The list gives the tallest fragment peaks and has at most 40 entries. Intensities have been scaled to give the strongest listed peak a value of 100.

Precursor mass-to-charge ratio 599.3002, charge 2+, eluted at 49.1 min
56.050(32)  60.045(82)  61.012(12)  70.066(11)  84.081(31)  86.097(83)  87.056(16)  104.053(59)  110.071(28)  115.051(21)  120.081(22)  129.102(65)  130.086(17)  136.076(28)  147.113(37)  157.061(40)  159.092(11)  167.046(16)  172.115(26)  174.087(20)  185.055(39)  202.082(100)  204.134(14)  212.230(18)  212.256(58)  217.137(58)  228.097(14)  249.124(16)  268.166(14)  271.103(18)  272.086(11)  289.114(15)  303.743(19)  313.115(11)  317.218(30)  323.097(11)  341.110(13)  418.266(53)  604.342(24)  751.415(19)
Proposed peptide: SNSSAFWTGLK
ID confidence: near certain, 99%
Modifications: none | Formula: C54H80N14O17 | Calculated monoisotopic mass: 1196.5826 Da | Precursor mass error: +2.7 ppm | Bond coverage: 7 of 10 | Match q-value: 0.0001 | Organism: Fructobacillus tropaeoli | Observed mass: 1196.586 Da | Order taken from the database: S1-N2, S4-A5, G9-L10
Matched peaks: {"60.045": "a1", "84.081": "imm K-NH3", "86.097": "imm L/I", "87.056": "imm N", "120.081": "imm F", "129.102": "y1-H2O", "130.086": "y1-NH3", "147.113": "y1", "159.092": "imm W", "174.087": "a2", "185.055": "b2-NH3", "202.082": "b2", "271.103": "b3-H2O", "272.086": "b3-NH3", "289.114": "b3", "317.218": "y3", "418.266": "y4", "604.342": "y5", "751.415": "y6"}

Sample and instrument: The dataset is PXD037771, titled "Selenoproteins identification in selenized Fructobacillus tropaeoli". The sample material stems from Fructobacillus tropaeoli. Conditions of this sample: strain: CRL 2034; material: cell-free extract; medium: MRSf; time: 24 h growth; extract: size-exclusion chromatography selenium peak fraction, trypsin digest. Proteolysis was carried out with trypsin. Mass spectrometer Q Exactive HF, fragmentation HCD.